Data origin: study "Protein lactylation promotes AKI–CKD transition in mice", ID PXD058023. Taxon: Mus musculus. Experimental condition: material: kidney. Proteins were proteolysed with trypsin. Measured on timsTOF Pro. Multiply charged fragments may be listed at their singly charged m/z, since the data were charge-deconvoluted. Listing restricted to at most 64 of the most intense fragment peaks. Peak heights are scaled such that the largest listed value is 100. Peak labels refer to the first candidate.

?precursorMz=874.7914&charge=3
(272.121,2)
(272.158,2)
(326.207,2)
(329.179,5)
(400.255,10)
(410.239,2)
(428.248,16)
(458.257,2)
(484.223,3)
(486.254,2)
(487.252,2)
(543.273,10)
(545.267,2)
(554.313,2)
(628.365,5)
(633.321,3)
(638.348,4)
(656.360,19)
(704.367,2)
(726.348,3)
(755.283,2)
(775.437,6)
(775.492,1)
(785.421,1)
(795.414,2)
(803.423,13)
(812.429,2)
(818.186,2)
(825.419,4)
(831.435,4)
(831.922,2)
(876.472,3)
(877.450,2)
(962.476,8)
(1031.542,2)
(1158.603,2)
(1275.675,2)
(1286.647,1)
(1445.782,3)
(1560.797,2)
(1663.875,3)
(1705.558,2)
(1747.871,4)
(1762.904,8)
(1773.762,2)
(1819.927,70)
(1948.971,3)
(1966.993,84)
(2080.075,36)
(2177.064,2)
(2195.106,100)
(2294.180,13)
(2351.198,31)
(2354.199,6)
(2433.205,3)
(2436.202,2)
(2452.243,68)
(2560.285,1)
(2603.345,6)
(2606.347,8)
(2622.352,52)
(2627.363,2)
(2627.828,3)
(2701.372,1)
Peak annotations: y19 = 2195.106 | y17 = 1966.993 | y16 = 1819.927 | y22 = 2452.243 | parent = 2622.352 | y18 = 2080.075 | y21 = 2351.198 | b7 = 656.360 | b5 = 428.248 | b8 = 803.423 | y20 = 2294.180 | b6 = 543.273 | a5 = 400.255 | y8 = 962.476 | y15 = 1762.904 | a8 = 775.437 | a7 = 628.365 | b4 = 329.179 | y10^2 = 638.348 | y7 = 825.419 | y14^2 = 831.435 | y6 = 726.348 | y17-H2O = 1948.971 | y12 = 1445.782 | y4 = 484.223 | y13 = 1560.797 | y10 = 1275.675 | y19-H2O = 2177.064 | y9-H2O = 1158.603 | b3 = 272.158 | y18-H2O^2 = 1031.542 | b5-H2O = 410.239 | int. GVD = 272.121 | b8-H2O = 785.421
Shortlist:
  GITGVDLFGTTDAVVK[hydroxyisobutyryl]HVLEGHDR (90%)
Modified residues: hydroxyisobutyrylation on K16; Monoisotopic mass: 2621.3449 Da; Precursor mass error: +2.8 ppm; Bond coverage: 16 of 23; Taxon: Mus musculus; Observed mass: 2621.352 Da